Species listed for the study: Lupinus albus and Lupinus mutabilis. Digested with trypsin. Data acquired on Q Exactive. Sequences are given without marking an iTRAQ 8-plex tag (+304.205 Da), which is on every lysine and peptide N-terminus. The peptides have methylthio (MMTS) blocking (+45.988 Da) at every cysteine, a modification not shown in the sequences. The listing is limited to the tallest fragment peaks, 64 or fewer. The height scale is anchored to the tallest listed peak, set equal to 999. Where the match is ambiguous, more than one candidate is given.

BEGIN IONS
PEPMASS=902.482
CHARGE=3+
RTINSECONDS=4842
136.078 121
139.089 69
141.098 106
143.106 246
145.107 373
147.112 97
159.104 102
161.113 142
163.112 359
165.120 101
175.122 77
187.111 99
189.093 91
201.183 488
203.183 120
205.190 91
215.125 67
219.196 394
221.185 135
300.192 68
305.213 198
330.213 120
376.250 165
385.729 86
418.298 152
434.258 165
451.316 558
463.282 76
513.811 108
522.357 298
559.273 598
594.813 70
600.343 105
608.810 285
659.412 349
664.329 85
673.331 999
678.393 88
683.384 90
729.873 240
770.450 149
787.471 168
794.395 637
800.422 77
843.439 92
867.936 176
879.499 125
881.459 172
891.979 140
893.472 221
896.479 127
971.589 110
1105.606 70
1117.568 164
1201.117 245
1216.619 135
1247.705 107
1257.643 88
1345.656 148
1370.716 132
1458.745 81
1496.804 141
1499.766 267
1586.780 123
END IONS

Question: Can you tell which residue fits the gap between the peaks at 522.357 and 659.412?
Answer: A difference of 137.055 is observed; it matches histidine (H), residue mass 137.059.

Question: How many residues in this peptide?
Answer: 19 residues long.

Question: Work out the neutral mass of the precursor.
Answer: It comes to 2704.424 Da, via (m/z − 1.00728) × 3.

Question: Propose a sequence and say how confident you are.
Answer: ASHAETTDVEIEFAIQHAK (firm)

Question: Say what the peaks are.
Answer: 305.21 intact tag; 330.21 y(3) 2+; 376.25 b(1); 385.73 y(4)-NH3 2+; 451.32 y(1); 463.28 b(2); 522.36 y(2); 559.27 b(8) 2+; 600.34 b(3); 608.81 b(9) 2+; 659.41 y(3); 664.33 b(10)-H2O 2+; 673.33 b(10) 2+; 729.87 b(11) 2+; 770.45 y(4)-NH3; 787.47 y(4); 794.40 b(12) 2+; 800.42 b(5); 867.94 b(13) 2+; 896.48 p-H2O 3+; 971.59 y(6); 1216.62 b(9); 1247.71 y(8); 1345.66 b(10); 1458.75 b(11)

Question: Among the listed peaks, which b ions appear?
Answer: b1, b2, b3, b5, b8, b9, b10, b11, b12 and b13.

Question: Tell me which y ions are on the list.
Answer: y1, y2, y3, y4, y6 and y8.